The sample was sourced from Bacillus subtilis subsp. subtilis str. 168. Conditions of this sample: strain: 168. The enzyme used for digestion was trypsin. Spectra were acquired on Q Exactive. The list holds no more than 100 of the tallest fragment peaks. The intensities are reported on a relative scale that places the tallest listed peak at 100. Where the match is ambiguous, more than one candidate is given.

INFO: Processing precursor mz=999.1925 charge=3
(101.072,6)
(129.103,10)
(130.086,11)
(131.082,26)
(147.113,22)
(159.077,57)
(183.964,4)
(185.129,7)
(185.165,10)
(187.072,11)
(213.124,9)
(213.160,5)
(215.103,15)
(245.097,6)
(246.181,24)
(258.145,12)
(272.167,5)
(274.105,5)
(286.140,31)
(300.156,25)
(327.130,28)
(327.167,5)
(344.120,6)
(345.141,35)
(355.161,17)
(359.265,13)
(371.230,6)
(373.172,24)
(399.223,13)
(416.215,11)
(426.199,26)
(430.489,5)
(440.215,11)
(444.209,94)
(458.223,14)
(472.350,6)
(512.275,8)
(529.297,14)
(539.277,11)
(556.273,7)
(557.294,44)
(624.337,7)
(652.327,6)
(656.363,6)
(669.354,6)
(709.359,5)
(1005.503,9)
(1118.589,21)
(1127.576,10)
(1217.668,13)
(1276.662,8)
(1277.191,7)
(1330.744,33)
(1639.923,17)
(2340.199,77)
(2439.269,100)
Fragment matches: 147.113 y1 +K, 246.181 y2 +V, 359.265 y3 +L, 472.350 y4 +L, 2340.199 y20, 2439.269 y21 +V, 159.077 b2 +SA, 258.145 b3 +V, 373.172 b4 +D, 444.209 b5 +A, 557.294 b6 +I, 656.363 b7 +V, 129.103 y1-H2O, 130.086 y1-NH3, 1118.589 y19-NH3++, 355.161 b4-H2O, 426.199 b5-H2O, 539.277 b6-H2O, 131.082 a2, 416.215 a5, 529.297 a6, 185.129 int. AI, 185.165 int. IV-CO, 187.072 int. DA, 213.160 int. IV, 215.103 int. VD, 286.140 int. AVD, 300.156 int. DAI, 327.130 int. SEQ-H2O, 345.141 int. SEQ, 371.230 int. AIVS, 399.223 int. VDAI, 458.223 int. SEQL, 101.072 imm(Q)
Peptide: SAVDAIVSEQLAYFLEENRDTATLLVK - 90%
Modifications: none; Calculated mass: 2994.5550 Da; Matched intensity: 81%; Taxon: Bacillus subtilis; Precursor neutral mass: 2994.556 Da